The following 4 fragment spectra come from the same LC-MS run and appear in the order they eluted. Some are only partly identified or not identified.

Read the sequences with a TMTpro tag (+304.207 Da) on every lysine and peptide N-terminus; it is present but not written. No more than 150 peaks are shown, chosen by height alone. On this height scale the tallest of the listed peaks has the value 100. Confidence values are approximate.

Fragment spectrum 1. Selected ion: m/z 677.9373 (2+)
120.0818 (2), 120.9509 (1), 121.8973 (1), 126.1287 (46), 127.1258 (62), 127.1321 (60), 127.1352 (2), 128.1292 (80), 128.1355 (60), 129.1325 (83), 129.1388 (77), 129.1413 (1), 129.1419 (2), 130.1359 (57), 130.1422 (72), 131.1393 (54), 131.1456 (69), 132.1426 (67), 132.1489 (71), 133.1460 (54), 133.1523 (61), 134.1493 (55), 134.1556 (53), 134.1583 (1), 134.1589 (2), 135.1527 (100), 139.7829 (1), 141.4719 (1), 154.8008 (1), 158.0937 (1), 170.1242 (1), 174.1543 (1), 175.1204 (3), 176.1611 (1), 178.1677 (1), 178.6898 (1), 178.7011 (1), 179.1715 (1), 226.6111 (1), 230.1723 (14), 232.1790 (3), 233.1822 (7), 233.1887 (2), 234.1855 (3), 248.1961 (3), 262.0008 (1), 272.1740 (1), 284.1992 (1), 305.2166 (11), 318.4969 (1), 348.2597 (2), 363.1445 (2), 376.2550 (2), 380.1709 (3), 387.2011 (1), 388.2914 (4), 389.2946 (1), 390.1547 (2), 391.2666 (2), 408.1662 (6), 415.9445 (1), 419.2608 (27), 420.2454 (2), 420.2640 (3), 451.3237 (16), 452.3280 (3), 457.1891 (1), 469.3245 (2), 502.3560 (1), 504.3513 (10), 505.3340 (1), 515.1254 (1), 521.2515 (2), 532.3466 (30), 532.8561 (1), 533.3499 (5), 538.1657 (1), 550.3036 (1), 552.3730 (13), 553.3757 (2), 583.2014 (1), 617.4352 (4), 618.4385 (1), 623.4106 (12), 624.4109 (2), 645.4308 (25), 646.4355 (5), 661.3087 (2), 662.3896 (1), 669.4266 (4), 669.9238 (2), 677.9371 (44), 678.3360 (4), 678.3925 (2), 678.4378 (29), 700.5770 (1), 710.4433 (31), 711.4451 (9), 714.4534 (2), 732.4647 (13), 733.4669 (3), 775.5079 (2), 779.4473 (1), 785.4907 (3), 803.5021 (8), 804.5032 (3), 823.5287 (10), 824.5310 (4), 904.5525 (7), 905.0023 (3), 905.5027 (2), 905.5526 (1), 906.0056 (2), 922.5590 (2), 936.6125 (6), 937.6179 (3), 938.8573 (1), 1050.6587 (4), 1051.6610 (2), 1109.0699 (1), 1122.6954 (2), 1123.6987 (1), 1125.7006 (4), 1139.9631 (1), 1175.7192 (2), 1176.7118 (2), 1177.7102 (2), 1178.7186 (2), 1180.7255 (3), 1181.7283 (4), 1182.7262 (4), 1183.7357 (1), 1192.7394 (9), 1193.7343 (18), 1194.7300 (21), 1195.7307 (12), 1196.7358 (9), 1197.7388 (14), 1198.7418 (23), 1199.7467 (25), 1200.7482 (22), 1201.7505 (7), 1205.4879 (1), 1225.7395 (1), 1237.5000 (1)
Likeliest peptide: NLISATK 99%
Modifications: only the fixed ones
Mass error: +9.1 ppm
Bonds covered: 6 of 6
Stretches of unproven order: none
Peak labels: y1 at 451.3237; y2 at 552.3730; y3 at 623.4106; y4 at 710.4433; y5 at 823.5287; y6 at 936.6125; b1 at 419.2608; b2 at 532.3466; b3 at 645.4308; b4 at 732.4647; b5 at 803.5021; b6 at 904.5525; b4-H2O at 714.4534; b5-H2O at 785.4907; a1 at 391.2666; a2 at 504.3513; a3 at 617.4352; a5 at 775.5079; p-NH3 2+ at 669.4266; p 2+ at 677.9371; intact tag at 305.2166; reporter ion at 126.1287; reporter ion at 127.1258; reporter ion at 127.1321; reporter ion at 127.1352; reporter ion at 128.1292; reporter ion at 128.1355; reporter ion at 129.1325; reporter ion at 129.1388; reporter ion at 129.1413; reporter ion at 129.1419; reporter ion at 130.1359; reporter ion at 130.1422; reporter ion at 131.1393; reporter ion at 131.1456; reporter ion at 132.1426; reporter ion at 132.1489; reporter ion at 133.1460; reporter ion at 133.1523; reporter ion at 134.1493; reporter ion at 134.1556; reporter ion at 134.1583; reporter ion at 134.1589; reporter ion at 135.1527; b1 isotope at 420.2640; y1 isotope at 452.3280; b2 isotope at 533.3499; y2 isotope at 553.3757; a3 isotope at 618.4385; y3 isotope at 624.4109; b3 isotope at 646.4355; p-NH3 2+ isotope at 669.9238; p 2+ isotope at 678.4378; y4 isotope at 711.4451; b4 isotope at 733.4669; b5 isotope at 804.5032; y5 isotope at 824.5310; b6 isotope at 905.5526; y6 isotope at 937.6179

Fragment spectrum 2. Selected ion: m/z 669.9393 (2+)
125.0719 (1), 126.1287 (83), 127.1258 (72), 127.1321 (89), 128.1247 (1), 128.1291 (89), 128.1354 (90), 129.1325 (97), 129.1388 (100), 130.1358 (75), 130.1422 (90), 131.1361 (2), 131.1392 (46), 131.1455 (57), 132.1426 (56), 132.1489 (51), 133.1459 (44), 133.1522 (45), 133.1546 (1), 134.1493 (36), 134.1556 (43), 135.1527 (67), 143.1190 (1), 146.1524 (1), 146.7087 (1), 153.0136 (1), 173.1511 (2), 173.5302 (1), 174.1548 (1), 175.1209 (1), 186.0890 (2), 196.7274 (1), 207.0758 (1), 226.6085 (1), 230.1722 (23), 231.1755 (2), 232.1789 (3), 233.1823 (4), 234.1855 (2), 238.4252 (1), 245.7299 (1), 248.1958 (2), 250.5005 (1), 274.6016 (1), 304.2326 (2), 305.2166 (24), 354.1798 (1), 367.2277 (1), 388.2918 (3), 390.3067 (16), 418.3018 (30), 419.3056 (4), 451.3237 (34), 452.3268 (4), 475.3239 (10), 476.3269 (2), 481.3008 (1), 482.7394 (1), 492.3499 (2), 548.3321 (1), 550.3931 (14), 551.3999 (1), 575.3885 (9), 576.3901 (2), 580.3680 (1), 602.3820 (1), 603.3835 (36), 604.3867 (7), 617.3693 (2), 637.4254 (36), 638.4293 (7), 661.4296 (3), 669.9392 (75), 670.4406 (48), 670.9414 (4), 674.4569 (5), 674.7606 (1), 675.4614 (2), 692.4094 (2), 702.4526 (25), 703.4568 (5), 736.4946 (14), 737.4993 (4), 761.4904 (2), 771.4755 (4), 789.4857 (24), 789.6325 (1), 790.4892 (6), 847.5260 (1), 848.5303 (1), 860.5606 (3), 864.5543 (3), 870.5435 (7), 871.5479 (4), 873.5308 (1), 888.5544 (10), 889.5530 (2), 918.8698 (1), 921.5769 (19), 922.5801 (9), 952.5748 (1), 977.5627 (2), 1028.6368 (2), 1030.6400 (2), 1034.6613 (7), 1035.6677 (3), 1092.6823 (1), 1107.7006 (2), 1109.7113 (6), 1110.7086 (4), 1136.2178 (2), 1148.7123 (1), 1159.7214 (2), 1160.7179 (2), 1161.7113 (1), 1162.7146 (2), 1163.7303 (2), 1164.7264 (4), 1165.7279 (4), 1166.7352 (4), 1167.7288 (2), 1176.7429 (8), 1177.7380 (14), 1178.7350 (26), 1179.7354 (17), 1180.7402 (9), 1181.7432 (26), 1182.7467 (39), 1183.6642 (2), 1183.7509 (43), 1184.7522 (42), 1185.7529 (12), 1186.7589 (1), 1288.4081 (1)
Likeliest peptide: LGQVSVK 65%; alternatively IGQVSVK 35%
I/L variants: identical fragment masses.
Peak labels, assuming the first: y1 at 451.3237; y2 at 550.3931; y3 at 637.4254; y4 at 736.4946; y5 at 864.5543; y6 at 921.5769; b1 at 418.3018; b2 at 475.3239; b3 at 603.3835; b4 at 702.4526; b5 at 789.4857; b6 at 888.5544; y5-NH3 at 847.5260; b5-H2O at 771.4755; b6-H2O at 870.5435; a1 at 390.3067; a3 at 575.3885; a4 at 674.4569; a5 at 761.4904; a6 at 860.5606; p-NH3 2+ at 661.4296; p 2+ at 669.9392; internal-GQ at 186.0890; intact tag at 305.2166; reporter ion at 126.1287; reporter ion at 127.1258; reporter ion at 127.1321; reporter ion at 128.1247; reporter ion at 128.1291; reporter ion at 128.1354; reporter ion at 129.1325; reporter ion at 129.1388; reporter ion at 130.1358; reporter ion at 130.1422; reporter ion at 131.1361; reporter ion at 131.1392; reporter ion at 131.1455; reporter ion at 132.1426; reporter ion at 132.1489; reporter ion at 133.1459; reporter ion at 133.1522; reporter ion at 133.1546; reporter ion at 134.1493; reporter ion at 134.1556; reporter ion at 135.1527; b1 isotope at 419.3056; y1 isotope at 452.3268; b2 isotope at 476.3269; y2 isotope at 551.3999; a3 isotope at 576.3901; b3 isotope at 604.3867; y3 isotope at 638.4293; p 2+ isotope at 670.4406; p 2+ 2nd isotope at 670.9414; a4 isotope at 675.4614; b4 isotope at 703.4568; y4 isotope at 737.4993; b5 isotope at 790.4892; y5-NH3 isotope at 848.5303; b6-H2O isotope at 871.5479; b6 isotope at 889.5530; y6 isotope at 922.5801

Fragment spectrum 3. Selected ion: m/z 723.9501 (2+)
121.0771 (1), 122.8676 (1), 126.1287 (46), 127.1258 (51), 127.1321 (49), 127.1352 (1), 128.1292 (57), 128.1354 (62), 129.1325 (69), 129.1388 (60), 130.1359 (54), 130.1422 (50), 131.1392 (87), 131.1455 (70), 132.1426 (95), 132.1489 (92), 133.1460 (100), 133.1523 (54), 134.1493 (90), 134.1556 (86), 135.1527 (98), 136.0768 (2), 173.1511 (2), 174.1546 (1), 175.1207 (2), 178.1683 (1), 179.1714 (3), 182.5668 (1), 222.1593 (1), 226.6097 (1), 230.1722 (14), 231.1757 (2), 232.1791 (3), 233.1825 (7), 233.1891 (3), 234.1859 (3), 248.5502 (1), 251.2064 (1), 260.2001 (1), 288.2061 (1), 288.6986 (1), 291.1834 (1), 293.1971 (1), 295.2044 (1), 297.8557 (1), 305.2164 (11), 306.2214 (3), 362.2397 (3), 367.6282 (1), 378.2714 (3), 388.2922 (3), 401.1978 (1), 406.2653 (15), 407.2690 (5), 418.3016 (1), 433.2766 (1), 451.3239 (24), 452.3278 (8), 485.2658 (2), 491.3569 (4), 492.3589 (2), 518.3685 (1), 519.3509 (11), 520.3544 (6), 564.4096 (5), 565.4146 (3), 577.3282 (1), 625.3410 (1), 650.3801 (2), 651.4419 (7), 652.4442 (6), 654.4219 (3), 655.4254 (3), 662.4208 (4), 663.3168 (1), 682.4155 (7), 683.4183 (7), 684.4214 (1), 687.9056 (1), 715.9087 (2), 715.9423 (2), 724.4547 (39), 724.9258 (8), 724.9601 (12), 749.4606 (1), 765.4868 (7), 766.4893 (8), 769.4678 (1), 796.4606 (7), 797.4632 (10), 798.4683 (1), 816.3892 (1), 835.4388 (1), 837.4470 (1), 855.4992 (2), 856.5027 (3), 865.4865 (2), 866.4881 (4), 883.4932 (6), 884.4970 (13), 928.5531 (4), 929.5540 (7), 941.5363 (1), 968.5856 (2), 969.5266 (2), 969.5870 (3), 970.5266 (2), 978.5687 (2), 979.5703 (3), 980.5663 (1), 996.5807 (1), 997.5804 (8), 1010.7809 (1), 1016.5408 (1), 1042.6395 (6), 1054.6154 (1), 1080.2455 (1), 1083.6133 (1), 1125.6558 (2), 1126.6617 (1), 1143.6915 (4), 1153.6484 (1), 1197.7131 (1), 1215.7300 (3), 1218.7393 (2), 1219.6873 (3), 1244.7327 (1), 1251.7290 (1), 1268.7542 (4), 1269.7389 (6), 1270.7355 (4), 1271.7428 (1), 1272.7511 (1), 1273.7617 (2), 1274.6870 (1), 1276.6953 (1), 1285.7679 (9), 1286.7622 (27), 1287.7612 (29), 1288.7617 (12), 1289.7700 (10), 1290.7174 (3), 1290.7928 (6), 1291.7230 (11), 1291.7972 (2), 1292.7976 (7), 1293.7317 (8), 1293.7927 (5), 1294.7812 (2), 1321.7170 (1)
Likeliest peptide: TLYNSIK 99%
Modifications: only the fixed ones
Mass error: +8.1 ppm
Bonds covered: 6 of 6
Stretches of unproven order: none
Peak labels: y1 at 451.3239; y2 at 564.4096; y3 at 651.4419; y4 at 765.4868; y5 at 928.5531; b1 at 406.2653; b2 at 519.3509; b3 at 682.4155; b4 at 796.4606; b5 at 883.4932; b6 at 996.5807; b5-H2O at 865.4865; b6-H2O at 978.5687; a1 at 378.2714; a2 at 491.3569; a3 at 654.4219; a5 at 855.4992; a6 at 968.5856; imm Y at 136.0768; intact tag at 305.2164; reporter ion at 126.1287; reporter ion at 127.1258; reporter ion at 127.1321; reporter ion at 127.1352; reporter ion at 128.1292; reporter ion at 128.1354; reporter ion at 129.1325; reporter ion at 129.1388; reporter ion at 130.1359; reporter ion at 130.1422; reporter ion at 131.1392; reporter ion at 131.1455; reporter ion at 132.1426; reporter ion at 132.1489; reporter ion at 133.1460; reporter ion at 133.1523; reporter ion at 134.1493; reporter ion at 134.1556; reporter ion at 135.1527; intact tag isotope at 306.2214; b1 isotope at 407.2690; y1 isotope at 452.3278; a2 isotope at 492.3589; b2 isotope at 520.3544; y2 isotope at 565.4146; y3 isotope at 652.4442; a3 isotope at 655.4254

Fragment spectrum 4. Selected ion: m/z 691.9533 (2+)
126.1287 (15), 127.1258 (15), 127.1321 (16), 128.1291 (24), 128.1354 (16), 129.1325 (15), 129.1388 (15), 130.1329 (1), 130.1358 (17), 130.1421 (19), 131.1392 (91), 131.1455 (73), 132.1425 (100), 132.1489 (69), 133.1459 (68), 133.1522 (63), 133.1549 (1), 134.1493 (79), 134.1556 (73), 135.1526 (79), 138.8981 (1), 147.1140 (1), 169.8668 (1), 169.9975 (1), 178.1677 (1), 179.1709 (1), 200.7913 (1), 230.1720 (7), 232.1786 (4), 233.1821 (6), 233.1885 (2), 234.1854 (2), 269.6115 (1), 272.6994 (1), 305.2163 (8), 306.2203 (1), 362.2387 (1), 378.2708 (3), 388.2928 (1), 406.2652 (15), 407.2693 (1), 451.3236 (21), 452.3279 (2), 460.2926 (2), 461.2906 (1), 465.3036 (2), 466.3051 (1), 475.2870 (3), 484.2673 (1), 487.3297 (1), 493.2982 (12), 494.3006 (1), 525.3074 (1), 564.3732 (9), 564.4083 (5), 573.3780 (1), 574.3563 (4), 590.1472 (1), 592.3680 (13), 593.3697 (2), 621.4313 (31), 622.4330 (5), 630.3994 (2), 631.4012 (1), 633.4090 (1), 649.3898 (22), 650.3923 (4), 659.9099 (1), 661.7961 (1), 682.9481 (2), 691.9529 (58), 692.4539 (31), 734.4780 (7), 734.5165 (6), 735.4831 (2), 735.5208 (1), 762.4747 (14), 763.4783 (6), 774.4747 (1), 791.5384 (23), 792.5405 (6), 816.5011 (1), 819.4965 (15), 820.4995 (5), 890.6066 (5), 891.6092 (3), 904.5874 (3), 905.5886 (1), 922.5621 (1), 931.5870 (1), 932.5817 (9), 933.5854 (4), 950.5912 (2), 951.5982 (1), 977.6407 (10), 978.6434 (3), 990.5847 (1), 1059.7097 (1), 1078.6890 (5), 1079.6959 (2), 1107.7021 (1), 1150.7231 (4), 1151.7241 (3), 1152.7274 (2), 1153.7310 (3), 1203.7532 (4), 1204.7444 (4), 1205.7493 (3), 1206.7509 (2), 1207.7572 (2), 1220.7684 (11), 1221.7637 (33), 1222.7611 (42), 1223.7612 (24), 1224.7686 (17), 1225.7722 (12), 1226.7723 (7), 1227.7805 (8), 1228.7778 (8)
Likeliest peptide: TSVGIGLK 99%
Modifications: only the fixed ones
Mass error: +9.4 ppm
Bonds covered: 7 of 7
Stretches of unproven order: none
Peak labels: y1 at 451.3236; y2 at 564.4083; y3 at 621.4313; y4 at 734.5165; y5 at 791.5384; y6 at 890.6066; y7 at 977.6407; b1 at 406.2652; b2 at 493.2982; b3 at 592.3680; b4 at 649.3898; b5 at 762.4747; b6 at 819.4965; b7 at 932.5817; b2-H2O at 475.2870; b3-H2O at 574.3563; a1 at 378.2708; a2 at 465.3036; a3 at 564.3732; a5 at 734.4780; a7 at 904.5874; p-H2O 2+ at 682.9481; p 2+ at 691.9529; intact tag at 305.2163; reporter ion at 126.1287; reporter ion at 127.1258; reporter ion at 127.1321; reporter ion at 128.1291; reporter ion at 128.1354; reporter ion at 129.1325; reporter ion at 129.1388; reporter ion at 130.1329; reporter ion at 130.1358; reporter ion at 130.1421; reporter ion at 131.1392; reporter ion at 131.1455; reporter ion at 132.1425; reporter ion at 132.1489; reporter ion at 133.1459; reporter ion at 133.1522; reporter ion at 133.1549; reporter ion at 134.1493; reporter ion at 134.1556; reporter ion at 135.1526; intact tag isotope at 306.2203; b1 isotope at 407.2693; y1 isotope at 452.3279; a2 isotope at 466.3051; b2 isotope at 494.3006; b3 isotope at 593.3697; y3 isotope at 622.4330; b4 isotope at 650.3923; p 2+ isotope at 692.4539; a5 isotope at 735.4831; y4 isotope at 735.5208; b5 isotope at 763.4783; y5 isotope at 792.5405; b6 isotope at 820.4995; y6 isotope at 891.6092; a7 isotope at 905.5886; b7 isotope at 933.5854; y7 isotope at 978.6434

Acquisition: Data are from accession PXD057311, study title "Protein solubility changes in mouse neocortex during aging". Sample organism: Mus musculus. Recorded for this sample: run type: fraction series; material: neocortex; fraction: basic pH fraction 20. Digestion: trypsin. MS2 spectra: HCD, acquired on Orbitrap Exploris 480.